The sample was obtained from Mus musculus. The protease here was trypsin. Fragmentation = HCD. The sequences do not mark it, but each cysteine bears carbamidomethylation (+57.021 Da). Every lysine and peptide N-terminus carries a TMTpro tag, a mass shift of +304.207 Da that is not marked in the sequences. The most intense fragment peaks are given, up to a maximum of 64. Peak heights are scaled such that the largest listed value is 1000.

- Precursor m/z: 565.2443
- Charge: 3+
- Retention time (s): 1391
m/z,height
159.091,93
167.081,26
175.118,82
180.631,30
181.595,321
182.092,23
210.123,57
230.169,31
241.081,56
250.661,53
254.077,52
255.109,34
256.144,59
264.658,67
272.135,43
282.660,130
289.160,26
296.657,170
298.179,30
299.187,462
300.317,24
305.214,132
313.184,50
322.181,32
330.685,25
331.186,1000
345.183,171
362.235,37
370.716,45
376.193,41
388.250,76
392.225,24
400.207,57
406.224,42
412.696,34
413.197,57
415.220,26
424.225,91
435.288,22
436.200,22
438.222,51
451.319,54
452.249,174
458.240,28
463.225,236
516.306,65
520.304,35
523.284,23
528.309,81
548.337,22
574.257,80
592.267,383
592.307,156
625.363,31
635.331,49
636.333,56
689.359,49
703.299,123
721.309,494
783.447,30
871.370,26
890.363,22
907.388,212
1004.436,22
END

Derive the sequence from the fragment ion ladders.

Precursor m/z 565.2443 at 3+ works out to 1692.711 Da neutral mass.

With water plus a proton (19.018) as the starting point, the y ladder from the C-terminus reads:
y1 175.118: +156.100 = R
y2 289.160: +114.042 = N
y3 376.193: +87.033 = S
y4 463.225: +87.032 = S
y5 592.267: +129.042 = E
y6 721.309: +129.042 = E
y7 907.388: +186.079 = W
y8 1004.436: +97.048 = P
Delta mass, final y ion to intact peptide (MH+): 689.28 = a stretch of undetermined residues

Here is the b series, read from the N-terminus and starting from a proton (1.007):
b1 452.249: +451.242 = M(+15.99) with the terminal +304.21
b2 523.284: +71.035 = A

Given the precursor mass, the b ion at 523.284 and the y ion at 1004.436 break bonds that are 167.01 apart: S(+79.97)

M(ox)AS(ph)PWEESSNR, calculated mass 1692.714 Da, is the peptide that was matched.

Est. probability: 0.99
Peaks accounted for: 175.118 (y1); 289.160 (y2); 376.193 (y3); 463.225 (y4); 592.267 (y5); 721.309 (y6); 907.388 (y7); 1004.436 (y8); 452.249 (b1); 523.284 (b2); 272.135 (y2-NH3); 574.257 (y5-H2O); 703.299 (y6-H2O); 890.363 (y7-NH3); 592.307 (b3-H3PO4); 689.359 (b4-H3PO4); 159.091 (immonium W); 305.214 (intact tag)